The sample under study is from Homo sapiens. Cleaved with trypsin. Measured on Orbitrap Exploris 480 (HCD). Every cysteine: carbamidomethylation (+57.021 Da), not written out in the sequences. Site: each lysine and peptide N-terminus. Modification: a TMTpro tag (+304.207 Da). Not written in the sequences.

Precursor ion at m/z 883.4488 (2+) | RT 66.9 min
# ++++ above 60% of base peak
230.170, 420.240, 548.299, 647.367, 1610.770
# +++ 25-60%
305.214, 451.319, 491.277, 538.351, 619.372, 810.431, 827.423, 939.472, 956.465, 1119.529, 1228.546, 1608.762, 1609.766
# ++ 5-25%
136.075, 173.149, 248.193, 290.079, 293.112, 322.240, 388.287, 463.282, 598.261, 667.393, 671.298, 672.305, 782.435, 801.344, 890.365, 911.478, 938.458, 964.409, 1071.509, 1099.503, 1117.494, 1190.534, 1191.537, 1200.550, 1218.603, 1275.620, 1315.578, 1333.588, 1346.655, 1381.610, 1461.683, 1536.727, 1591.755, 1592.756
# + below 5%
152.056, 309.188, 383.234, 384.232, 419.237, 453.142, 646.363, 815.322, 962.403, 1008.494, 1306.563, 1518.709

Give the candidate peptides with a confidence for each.
DAGVYECESK
Match confidence: firm, 99%

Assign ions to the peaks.
  420.240 b1
  647.367 b4
  548.299 b3
  619.372 a4
  538.351 y2
  827.423 y4
  939.472 b6
  810.431 b5
  451.319 y1
  305.214 whole tag
  1119.529 y6
  491.277 b2
  956.465 y5
  1228.546 b8
  667.393 y3
  1346.655 y9
  1099.503 b7
  782.435 a5
  1275.620 y8
  463.282 a2
  938.458 y5-H2O
  1071.509 a7
  1315.578 b9
  911.478 a6
  1200.550 a8
  136.075 immonium Y
  1218.603 y7
  293.112 YE internal
  290.079 EC internal
  453.142 YEC internal

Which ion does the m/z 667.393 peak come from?
The peak at m/z 667.393 belongs to y3, i.e. the last 3 residues (ESK), charge 1+.

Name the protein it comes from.
Vascular cell adhesion protein 1 (VCAM1, P19320), residues 662 to 671.

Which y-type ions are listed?
y1, y2, y3, y4, y5, y6, y7, y8 and y9.